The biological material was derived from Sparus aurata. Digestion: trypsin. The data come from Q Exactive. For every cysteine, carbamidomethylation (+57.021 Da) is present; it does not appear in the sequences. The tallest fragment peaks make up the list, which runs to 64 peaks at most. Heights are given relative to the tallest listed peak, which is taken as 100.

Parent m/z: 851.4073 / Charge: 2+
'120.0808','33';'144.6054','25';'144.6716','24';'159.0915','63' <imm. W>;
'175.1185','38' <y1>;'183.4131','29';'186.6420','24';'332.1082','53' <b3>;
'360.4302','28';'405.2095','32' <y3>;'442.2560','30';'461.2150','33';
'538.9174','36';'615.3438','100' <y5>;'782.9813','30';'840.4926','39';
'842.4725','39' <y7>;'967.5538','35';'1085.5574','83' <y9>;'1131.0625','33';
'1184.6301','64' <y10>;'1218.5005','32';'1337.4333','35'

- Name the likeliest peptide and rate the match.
  1. SEDWVDQNLPLTER	99%

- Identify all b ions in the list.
  b3.

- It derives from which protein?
  Perilipin (plin3, A0A671XBN6), residues 178 to 191.